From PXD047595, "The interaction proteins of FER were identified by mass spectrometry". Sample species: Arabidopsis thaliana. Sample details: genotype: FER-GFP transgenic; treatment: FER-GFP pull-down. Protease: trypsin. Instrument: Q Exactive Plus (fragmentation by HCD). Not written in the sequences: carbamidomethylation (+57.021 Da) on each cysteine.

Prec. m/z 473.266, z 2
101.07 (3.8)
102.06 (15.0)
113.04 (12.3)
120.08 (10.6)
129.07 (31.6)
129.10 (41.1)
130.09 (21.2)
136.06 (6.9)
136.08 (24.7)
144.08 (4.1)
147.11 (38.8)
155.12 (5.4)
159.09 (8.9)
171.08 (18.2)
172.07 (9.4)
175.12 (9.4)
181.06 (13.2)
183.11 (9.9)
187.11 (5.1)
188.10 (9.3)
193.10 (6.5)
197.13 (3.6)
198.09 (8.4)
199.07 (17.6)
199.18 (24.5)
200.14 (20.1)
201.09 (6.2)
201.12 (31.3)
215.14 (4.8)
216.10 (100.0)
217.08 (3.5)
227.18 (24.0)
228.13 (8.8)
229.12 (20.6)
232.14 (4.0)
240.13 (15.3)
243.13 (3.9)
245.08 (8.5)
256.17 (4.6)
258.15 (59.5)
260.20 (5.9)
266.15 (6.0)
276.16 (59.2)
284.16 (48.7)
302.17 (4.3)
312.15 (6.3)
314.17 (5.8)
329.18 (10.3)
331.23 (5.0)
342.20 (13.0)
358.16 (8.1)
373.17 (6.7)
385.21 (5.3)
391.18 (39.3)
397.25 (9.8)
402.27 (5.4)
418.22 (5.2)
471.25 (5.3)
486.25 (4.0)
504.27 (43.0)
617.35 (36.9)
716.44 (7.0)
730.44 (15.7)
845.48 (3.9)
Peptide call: TNILLDEK (confidence 99%)
Theoretical neutral mass: 944.5179 Da; Intensity explained: 68%; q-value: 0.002; Termini: one end was not made by the enzyme
Fragment annotation:
101.07 (3.8) (n/a)
102.06 (15.0) (imm E)
113.04 (12.3) (n/a)
120.08 (10.6) (n/a)
129.07 (31.6) (n/a)
129.10 (41.1) (y1-H2O)
130.09 (21.2) (y1-NH3)
136.06 (6.9) (n/a)
136.08 (24.7) (n/a)
144.08 (4.1) (n/a)
147.11 (38.8) (y1)
155.12 (5.4) (n/a)
159.09 (8.9) (n/a)
171.08 (18.2) (n/a)
172.07 (9.4) (n/a)
175.12 (9.4) (n/a)
181.06 (13.2) (n/a)
183.11 (9.9) (n/a)
187.11 (5.1) (n/a)
188.10 (9.3) (a2)
193.10 (6.5) (n/a)
197.13 (3.6) (n/a)
198.09 (8.4) (b2-H2O)
199.07 (17.6) (b2-NH3)
199.18 (24.5) (IL-CO internal)
200.14 (20.1) (NI-CO internal)
201.09 (6.2) (n/a)
201.12 (31.3) (LD-CO internal)
215.14 (4.8) (n/a)
216.10 (100.0) (b2)
217.08 (3.5) (DE-CO internal)
227.18 (24.0) (IL internal)
228.13 (8.8) (NI internal)
229.12 (20.6) (LD internal)
232.14 (4.0) (n/a)
240.13 (15.3) (n/a)
243.13 (3.9) (n/a)
245.08 (8.5) (DE internal)
256.17 (4.6) (n/a)
258.15 (59.5) (y2-H2O)
260.20 (5.9) (n/a)
266.15 (6.0) (n/a)
276.16 (59.2) (y2)
284.16 (48.7) (n/a)
302.17 (4.3) (n/a)
312.15 (6.3) (b3-NH3)
314.17 (5.8) (n/a)
329.18 (10.3) (b3)
331.23 (5.0) (n/a)
342.20 (13.0) (LLD internal)
358.16 (8.1) (LDE internal)
373.17 (6.7) (y3-H2O)
385.21 (5.3) (n/a)
391.18 (39.3) (y3)
397.25 (9.8) (n/a)
402.27 (5.4) (n/a)
418.22 (5.2) (n/a)
471.25 (5.3) (LLDE internal)
486.25 (4.0) (y4-H2O)
504.27 (43.0) (y4)
617.35 (36.9) (y5)
716.44 (7.0) (n/a)
730.44 (15.7) (y6)
845.48 (3.9) (n/a)